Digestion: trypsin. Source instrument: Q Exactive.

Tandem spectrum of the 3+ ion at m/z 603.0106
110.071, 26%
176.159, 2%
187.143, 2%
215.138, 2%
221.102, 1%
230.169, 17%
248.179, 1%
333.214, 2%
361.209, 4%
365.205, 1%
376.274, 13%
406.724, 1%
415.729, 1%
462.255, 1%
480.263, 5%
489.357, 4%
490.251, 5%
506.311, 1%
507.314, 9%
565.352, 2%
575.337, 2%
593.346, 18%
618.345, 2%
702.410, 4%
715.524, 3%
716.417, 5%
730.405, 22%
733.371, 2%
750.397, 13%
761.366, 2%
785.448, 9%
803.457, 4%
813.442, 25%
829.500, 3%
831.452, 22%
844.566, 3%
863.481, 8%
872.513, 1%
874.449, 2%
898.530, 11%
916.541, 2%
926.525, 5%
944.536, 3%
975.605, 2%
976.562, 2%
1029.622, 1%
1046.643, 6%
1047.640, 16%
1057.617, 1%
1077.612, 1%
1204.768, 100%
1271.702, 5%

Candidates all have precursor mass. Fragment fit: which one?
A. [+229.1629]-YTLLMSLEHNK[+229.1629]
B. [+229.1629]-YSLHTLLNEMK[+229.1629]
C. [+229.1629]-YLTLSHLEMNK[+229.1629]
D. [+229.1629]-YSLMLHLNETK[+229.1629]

B
The number of matched b and y ions is 1 for A, 12 for B, 6 for C and 3 for D.

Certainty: 99%
Annotated peaks: 110.07 -> imm H; 187.14 -> int TL-CO; 215.14 -> int TL; 230.17 -> whole tag; 376.27 -> y1; 462.26 -> b2-H2O; 480.26 -> b2; 507.31 -> y2; 565.35 -> a3; 575.34 -> b3-H2O; 593.35 -> b3; 618.35 -> y3-H2O; 702.41 -> a4; 730.41 -> b4; 733.37 -> y4-NH3; 750.40 -> y4; 803.46 -> a5; 813.44 -> b5-H2O; 831.45 -> b5; 863.48 -> y5; 916.54 -> a6; 926.53 -> b6-H2O; 944.54 -> b6; 976.56 -> y6; 1029.62 -> a7; 1057.62 -> b7; 1077.61 -> y7